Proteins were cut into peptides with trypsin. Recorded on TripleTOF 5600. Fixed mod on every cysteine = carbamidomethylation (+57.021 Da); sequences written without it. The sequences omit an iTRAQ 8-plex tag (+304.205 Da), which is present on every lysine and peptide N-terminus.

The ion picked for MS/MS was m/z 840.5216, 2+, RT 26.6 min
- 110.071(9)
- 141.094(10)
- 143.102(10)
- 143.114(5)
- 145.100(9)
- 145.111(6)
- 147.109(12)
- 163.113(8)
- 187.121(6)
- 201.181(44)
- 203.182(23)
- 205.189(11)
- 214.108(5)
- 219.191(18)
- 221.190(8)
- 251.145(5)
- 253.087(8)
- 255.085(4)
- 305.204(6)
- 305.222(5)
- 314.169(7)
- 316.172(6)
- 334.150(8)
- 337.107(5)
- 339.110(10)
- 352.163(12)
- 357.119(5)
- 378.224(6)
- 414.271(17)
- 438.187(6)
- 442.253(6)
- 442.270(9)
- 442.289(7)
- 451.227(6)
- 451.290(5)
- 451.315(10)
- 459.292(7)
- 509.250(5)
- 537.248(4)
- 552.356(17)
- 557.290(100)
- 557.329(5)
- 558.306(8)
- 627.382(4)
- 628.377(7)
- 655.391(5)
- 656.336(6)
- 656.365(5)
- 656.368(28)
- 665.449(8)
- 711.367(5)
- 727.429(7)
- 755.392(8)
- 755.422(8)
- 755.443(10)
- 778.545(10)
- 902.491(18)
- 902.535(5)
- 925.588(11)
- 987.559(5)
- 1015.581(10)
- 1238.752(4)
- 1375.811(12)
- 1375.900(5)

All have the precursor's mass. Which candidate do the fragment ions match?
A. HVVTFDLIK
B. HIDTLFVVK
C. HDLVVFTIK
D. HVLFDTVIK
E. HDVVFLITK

Answer: E (HDVVFLITK). Totals of matched b and y ions: 3 for A, 3 for B, 6 for C, 3 for D and 13 for E.

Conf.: 99%
Peaks accounted for: b2 at 557.290, b3 at 656.368, b5 at 902.491, a1 at 414.271, y2 at 552.356, y5 at 925.588, b6 at 1015.581, b4 at 755.443, y4 at 778.545, y1 at 451.315, immonium H at 110.071, b1 at 442.270, y3 at 665.449, a3 at 628.377, internal-DVV at 314.169, internal-VVFL at 459.292, b4^2 at 378.224, y8 at 1238.752